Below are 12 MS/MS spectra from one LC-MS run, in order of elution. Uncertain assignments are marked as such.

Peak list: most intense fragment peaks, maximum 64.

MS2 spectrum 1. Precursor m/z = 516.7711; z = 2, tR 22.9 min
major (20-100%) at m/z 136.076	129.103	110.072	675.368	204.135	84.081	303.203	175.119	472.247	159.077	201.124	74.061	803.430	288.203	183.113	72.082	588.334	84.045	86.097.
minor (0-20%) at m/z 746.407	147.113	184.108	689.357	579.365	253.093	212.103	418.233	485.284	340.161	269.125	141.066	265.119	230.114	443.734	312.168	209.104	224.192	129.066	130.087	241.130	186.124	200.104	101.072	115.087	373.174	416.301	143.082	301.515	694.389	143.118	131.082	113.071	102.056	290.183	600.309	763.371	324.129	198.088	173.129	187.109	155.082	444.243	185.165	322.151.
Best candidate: AGTGASGIDVGK - 0.99
Peak labels: V immonium = 72.082, T immonium = 74.061, K-NH3 immonium = 84.081, L/I immonium = 86.097, a2 = 101.072, b2 = 129.066, y1-H2O = 129.103, y1-NH3 = 130.087, y1 = 147.113, y2-H2O = 186.124, y2-NH3 = 187.109, y2 = 204.135, b3-H2O = 212.103, b3 = 230.114, b4-H2O = 269.125, y3 = 303.203, b5-H2O = 340.161, int SGID = 373.174, y4 = 418.233, y10-H2O++ = 443.734, y11-H2O++ = 472.247, y6 = 588.334, y7 = 675.368, y8 = 746.407, y9 = 803.430

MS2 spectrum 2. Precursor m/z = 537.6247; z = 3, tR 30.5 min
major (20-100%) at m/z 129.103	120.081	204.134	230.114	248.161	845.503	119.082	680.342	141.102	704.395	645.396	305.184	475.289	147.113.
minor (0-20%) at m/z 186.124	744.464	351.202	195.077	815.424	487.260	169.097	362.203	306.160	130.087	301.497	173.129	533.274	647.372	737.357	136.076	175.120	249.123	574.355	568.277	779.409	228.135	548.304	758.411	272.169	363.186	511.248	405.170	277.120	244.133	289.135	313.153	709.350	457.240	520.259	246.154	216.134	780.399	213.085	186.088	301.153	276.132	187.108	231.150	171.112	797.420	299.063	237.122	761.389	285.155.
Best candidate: KFEAGFVQGVK[Carbamidomethyl]DTK - 0.70
Peak labels: F immonium = 120.081, y1-H2O = 129.103, y1-NH3 = 130.087, y1 = 147.113, b4-NH3++ = 230.114, y2 = 248.161, int AGF = 276.132, int VQG = 285.155, y3 = 363.186, int GVK[Carbamidomethyl]D = 457.240, b5 = 533.274, y4 = 548.304, y5 = 647.372, b6 = 680.342, y6 = 704.395, b7 = 779.409, y7-NH3 = 815.424

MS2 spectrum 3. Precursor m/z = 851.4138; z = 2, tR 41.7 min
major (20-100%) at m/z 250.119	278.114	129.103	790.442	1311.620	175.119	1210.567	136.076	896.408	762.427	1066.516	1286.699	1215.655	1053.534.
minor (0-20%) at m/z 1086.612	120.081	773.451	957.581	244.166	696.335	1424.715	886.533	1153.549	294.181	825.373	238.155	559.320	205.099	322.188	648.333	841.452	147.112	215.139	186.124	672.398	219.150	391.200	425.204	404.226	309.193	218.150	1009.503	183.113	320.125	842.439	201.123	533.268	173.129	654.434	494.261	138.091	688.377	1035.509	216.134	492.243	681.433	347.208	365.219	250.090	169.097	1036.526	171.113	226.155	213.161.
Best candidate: [Carbamidomethyl]-GYLTGSGLAEYEQTR - 0.70
Peak labels: Y immonium = 136.076, int GL = 171.113, y1 = 175.119, int LT = 215.139, a2 = 250.119, b2 = 278.114, b3 = 391.200, y3 = 404.226, b4 = 492.243, y4 = 533.268, y5 = 696.335, y6 = 825.373, y7 = 896.408, y8 = 1009.503, y9 = 1066.516, y10 = 1153.549, y11 = 1210.567, y12 = 1311.620, y13 = 1424.715

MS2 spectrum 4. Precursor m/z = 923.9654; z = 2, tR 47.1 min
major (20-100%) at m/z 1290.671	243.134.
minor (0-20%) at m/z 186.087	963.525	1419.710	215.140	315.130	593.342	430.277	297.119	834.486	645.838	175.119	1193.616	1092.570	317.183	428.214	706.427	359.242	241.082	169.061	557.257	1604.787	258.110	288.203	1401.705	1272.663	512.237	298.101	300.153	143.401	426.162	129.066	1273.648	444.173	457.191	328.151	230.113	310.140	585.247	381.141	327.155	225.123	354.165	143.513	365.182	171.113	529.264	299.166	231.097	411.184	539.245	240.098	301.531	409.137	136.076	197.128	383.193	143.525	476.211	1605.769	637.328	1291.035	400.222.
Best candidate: LEGQEPTEEQLYAAIR - 0.99
Peak labels: Y immonium = 136.076, y1 = 175.119, int GQ = 186.087, a2 = 215.140, b2-H2O = 225.123, int QE-CO = 230.113, int TE = 231.097, int QE-H2O = 240.098, b2 = 243.134, int QE = 258.110, y2 = 288.203, int EGQ-H2O = 297.119, b3 = 300.153, int EPT-H2O = 310.140, int EGQ = 315.130, int EPT = 328.151, y3 = 359.242, a4 = 400.222, b4-NH3 = 411.184, b4 = 428.214, y4 = 430.277, int EGQE = 444.173, int EPTE = 457.191, a5 = 529.264, b5-H2O = 539.245, b5 = 557.257, y5 = 593.342, y11-NH3++ = 637.328, y11++ = 645.838, y6 = 706.427, y7 = 834.486, y8 = 963.525, y9 = 1092.570, y10 = 1193.616, y11-H2O = 1272.663, y11-NH3 = 1273.648, y11 = 1290.671, y12-H2O = 1401.705, y12 = 1419.710, y14 = 1604.787

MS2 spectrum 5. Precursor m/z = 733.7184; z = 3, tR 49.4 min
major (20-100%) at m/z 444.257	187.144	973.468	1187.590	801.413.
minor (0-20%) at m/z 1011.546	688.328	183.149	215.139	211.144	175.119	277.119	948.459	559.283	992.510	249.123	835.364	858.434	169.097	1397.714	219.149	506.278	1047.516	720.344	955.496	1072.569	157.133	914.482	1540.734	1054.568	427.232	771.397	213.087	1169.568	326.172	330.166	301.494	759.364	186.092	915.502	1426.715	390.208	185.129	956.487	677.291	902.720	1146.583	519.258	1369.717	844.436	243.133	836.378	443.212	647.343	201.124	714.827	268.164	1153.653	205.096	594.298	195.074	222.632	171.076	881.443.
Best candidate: TLDSSARLEVDPLIEDPATR as its M+1 isotope - 0.99
Peak labels: int PA = 169.097, y1 = 175.119, int PL-CO = 183.149, a2 = 187.144, int PL = 211.144, int DP = 213.087, b2 = 215.139, y4++ = 222.632, int LE = 243.133, int DPL = 326.172, b3 = 330.166, y4-NH3 = 427.232, y4 = 444.257, y9++ = 506.278, y5 = 559.283, b11++ = 594.298, y6 = 688.328, y7 = 801.413, y18++ = 992.510, y9 = 1011.546, b10 = 1072.569, b11 = 1187.590

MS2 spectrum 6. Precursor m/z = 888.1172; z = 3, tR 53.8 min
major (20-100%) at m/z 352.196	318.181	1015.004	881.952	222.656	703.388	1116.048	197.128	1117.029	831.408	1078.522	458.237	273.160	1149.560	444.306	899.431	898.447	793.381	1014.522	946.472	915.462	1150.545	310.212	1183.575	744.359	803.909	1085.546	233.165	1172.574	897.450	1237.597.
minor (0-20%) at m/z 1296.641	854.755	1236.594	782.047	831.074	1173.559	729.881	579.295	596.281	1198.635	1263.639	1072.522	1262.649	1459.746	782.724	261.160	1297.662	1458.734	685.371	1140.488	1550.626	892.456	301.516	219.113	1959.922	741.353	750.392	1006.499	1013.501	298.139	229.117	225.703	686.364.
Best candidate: VAFLSDHEGVGALYSSLPDGSDLRR as its M+1 isotope - 0.99
Peak labels: int AF = 219.113, y3++ = 222.656, int DL = 229.117, int FL-CO = 233.165, int FL = 261.160, b3 = 318.181, y6++ = 352.196, y3 = 444.306, y8++ = 458.237, y6-H2O = 685.371, y6-NH3 = 686.364, y6 = 703.388, y15++ = 803.909, y23+++ = 831.074, y23+++ 13C = 831.408, y24+++ = 854.755, y17++ = 881.952, y8-H2O = 897.450, y8-NH3 = 898.447, b8 = 899.431, y8 = 915.462, y18++ = 946.472, y19-NH3++ = 1006.499, y19++ = 1015.004, y20++ = 1072.522, y21++ = 1116.048, y22++ = 1172.574, b12 = 1183.575, y23-NH3++ = 1237.597, b13 = 1296.641, b14 = 1459.746

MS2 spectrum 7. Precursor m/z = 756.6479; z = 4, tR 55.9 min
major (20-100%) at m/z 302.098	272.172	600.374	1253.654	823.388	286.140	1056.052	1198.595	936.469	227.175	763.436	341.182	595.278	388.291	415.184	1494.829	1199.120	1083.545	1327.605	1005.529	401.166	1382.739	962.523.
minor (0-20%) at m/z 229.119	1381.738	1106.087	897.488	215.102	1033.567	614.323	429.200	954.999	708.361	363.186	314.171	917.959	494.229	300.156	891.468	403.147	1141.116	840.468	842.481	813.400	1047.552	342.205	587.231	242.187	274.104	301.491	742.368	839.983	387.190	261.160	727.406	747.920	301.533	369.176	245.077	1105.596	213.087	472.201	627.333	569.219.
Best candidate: LLDGEVDAVTTDDAILKGYAAQYPDKLK as its M+1 isotope - 0.99
Peak labels: b2 = 227.175, y2-H2O = 242.187, int LDG = 286.140, int DAI = 300.156, int DGE = 302.098, int PDK = 341.182, b3 = 342.205, int DAVT = 387.190, y3 = 388.291, int DGEV = 401.166, int TDDA = 403.147, int LDGE = 415.184, y5 = 600.374, b6 = 627.333, b7 = 742.368, y13++ = 747.920, y6 = 763.436, b8 = 813.400, y15++ = 839.983, y16++ = 897.488, y17++ = 954.999, y8 = 962.523, y18++ = 1005.529, y9 = 1033.567, y19-NH3++ = 1047.552, y19++ = 1056.052, y20++ = 1105.596, y21++ = 1141.116, y11 = 1253.654, y12 = 1381.738, y12 13C = 1382.739, y13 = 1494.829

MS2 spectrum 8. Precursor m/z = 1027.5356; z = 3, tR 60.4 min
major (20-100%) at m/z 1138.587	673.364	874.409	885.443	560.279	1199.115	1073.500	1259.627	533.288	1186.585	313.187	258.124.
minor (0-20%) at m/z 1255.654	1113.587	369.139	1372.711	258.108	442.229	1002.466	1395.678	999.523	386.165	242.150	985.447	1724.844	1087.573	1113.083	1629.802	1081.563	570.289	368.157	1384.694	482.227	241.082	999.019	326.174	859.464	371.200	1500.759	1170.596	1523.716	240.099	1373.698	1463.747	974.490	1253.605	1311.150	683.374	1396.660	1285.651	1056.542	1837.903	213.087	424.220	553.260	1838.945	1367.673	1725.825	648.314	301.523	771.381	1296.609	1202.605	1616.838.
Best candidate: ALQEQLGDLDLTRYPLDGPVPDIPSSNR as its M+1 isotope - 0.99
Peak labels: int PD = 213.087, int QE-H2O = 240.099, int LQ = 242.150, int QE = 258.108, b3 = 313.187, int PLD = 326.174, int QEQ-H2O = 368.157, int QEQ = 386.165, b4-H2O = 424.220, b4 = 442.229, b5-NH3 = 553.260, y5 = 560.279, b5 = 570.289, y6 = 673.364, b6 = 683.374, y8 = 885.443, y18++ = 999.019, y18++ 13C = 999.523, y19++ = 1056.542, y10 = 1081.563, y20++ = 1113.083, y20++ 13C = 1113.587, y11 = 1138.587, y21++ = 1170.596, y22++ = 1199.115, y12 = 1253.605, y23++ = 1255.654, y14 = 1463.747, b14 = 1616.838

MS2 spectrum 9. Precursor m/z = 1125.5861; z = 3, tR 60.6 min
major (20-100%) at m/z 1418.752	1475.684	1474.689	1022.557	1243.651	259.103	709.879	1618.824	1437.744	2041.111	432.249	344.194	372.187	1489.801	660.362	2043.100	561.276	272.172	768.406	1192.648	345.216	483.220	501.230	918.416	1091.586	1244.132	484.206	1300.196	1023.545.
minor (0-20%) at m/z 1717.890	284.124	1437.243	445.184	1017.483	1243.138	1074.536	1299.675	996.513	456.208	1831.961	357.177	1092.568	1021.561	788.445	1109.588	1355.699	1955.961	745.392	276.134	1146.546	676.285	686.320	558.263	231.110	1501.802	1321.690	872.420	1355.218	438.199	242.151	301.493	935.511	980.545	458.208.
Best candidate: GSNLEFQLGYSHPILVEAPEGISFKVESPTK as its M+1 isotope - 0.98
Peak labels: a3 = 231.110, int QL = 242.151, b3 = 259.103, int FQ = 276.134, int PEG = 284.124, y3 = 345.216, int NLE = 357.177, b4 = 372.187, y4 = 432.249, int GYSH = 445.184, b5-H2O = 483.220, b5-NH3 = 484.206, b5 = 501.230, y6 = 660.362, y13++ = 709.879, y14++ = 745.392, y7 = 788.445, b8-NH3 = 872.420, y8 = 935.511, y9 = 1022.557, y11 = 1192.648, y23++ = 1243.138, y24++ = 1299.675, y12 = 1321.690, y25-NH3++ = 1355.218, y13 = 1418.752, y26++ = 1437.243, y26++ 13C = 1437.744, y14 = 1489.801, y27++ = 1501.802, y15 = 1618.824, y16 = 1717.890, b18 = 1955.961, y19 = 2041.111

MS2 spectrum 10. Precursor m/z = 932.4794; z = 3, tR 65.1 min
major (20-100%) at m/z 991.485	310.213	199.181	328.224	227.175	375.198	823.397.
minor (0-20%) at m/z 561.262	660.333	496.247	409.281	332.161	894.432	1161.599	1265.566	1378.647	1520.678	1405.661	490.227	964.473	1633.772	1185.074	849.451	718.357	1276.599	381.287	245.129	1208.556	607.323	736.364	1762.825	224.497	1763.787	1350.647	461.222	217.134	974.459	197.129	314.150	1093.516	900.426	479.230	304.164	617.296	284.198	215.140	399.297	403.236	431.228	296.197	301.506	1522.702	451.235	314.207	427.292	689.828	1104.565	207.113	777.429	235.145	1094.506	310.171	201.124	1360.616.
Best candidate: LITVPFSFKEIDEDGLPAYVADGE[Methyl]R - 0.65; LITVPFSFKEIDEDGLPAYVAD[Methyl]GER - 0.10; LITVPFSFKEIDEDGLPAYVADGER[Methyl] - 0.05
The doubt is over which residue is modified.
Peak labels for the leading candidate: int VP = 197.129, a2 = 199.181, int TV = 201.124, int IT = 215.140, int PF-CO = 217.134, b2 = 227.175, int PF = 245.129, int ITV-H2O = 296.197, b3-H2O = 310.213, int PFS-H2O = 314.150, int ITV = 314.207, b3 = 328.224, int PFS = 332.161, y3 = 375.198, a4 = 399.297, b4-H2O = 409.281, b4 = 427.292, int VPFS = 431.228, int PFSF = 479.230, y4 = 490.227, y9++ = 496.247, y5 = 561.262, int PFSFK = 607.323, int PAYVAD = 617.296, y6 = 660.333, int PFSFKE = 736.364, y7 = 823.397, y8 = 894.432, y9-NH3 = 974.459, y9 = 991.485, y10 = 1104.565, y11 = 1161.599, y21++ = 1185.074, y13 = 1405.661, y14 = 1520.678, y15 = 1633.772, y16 = 1762.825

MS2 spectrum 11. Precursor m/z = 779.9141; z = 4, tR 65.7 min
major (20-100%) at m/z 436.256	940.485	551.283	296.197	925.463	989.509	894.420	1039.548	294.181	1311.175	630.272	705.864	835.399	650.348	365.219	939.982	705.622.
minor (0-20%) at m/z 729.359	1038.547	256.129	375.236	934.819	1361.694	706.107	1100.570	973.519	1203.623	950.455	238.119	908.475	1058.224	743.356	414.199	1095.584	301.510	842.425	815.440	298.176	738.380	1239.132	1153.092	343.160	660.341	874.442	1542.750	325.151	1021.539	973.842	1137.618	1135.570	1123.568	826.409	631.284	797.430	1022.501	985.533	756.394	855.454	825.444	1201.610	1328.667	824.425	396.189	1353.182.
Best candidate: VPVPTGSATDLVVELEREVTKDEVN[Deamidated]AAFK as its M+2 isotope - 0.90
Peak labels: int PTG-H2O = 238.119, int PTG = 256.129, y2 = 294.181, b3 = 296.197, int VPT = 298.176, int PTGS = 343.160, y3 = 365.219, b4-H2O = 375.236, int PTGSA = 414.199, y4 = 436.256, y5 = 551.283, y6 = 650.348, b24+++ = 855.454, y24+++ = 874.442, y8 = 894.420, b10 = 925.463, y16++ = 939.982, y26+++ = 940.485, y17++ = 989.509, b11 = 1038.547, b11 13C = 1039.548, y19++ = 1095.584, y10 = 1123.568, b12 = 1137.618, y20++ = 1153.092, y21++ = 1203.623, y22++ = 1239.132, y24++ = 1311.175, y25-NH3++ = 1353.182, y25++ = 1361.694

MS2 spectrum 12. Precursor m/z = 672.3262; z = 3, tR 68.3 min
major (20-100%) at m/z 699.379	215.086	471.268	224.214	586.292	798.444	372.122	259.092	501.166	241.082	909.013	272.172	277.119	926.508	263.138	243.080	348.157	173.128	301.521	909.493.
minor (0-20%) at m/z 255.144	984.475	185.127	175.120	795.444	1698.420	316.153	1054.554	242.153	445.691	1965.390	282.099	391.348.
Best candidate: C[Pyro-carbamidomethyl]VEEFEALQQVLDAQPR - 0.75
Peak labels: y1 = 175.120, int AL = 185.127, a2 = 215.086, int EE-H2O = 241.082, b2 = 243.080, y2-NH3 = 255.144, int EE = 259.092, y2 = 272.172, int EF = 277.119, int FEA = 348.157, b3 = 372.122, y4 = 471.268, b4 = 501.166, y5 = 586.292, y6 = 699.379, y7 = 798.444, y8 = 926.508, y9 = 1054.554

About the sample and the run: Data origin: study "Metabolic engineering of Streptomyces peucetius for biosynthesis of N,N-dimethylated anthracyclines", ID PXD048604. The sample is from Streptomyces peucetius subsp. caesius. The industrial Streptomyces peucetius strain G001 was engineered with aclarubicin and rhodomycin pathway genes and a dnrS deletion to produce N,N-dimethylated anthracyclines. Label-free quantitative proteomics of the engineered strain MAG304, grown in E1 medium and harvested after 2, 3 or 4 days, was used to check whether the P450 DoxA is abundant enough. The proteins were cleaved with trypsin. Tandem mass spectra were obtained on Q Exactive HF by means of HCD fragmentation.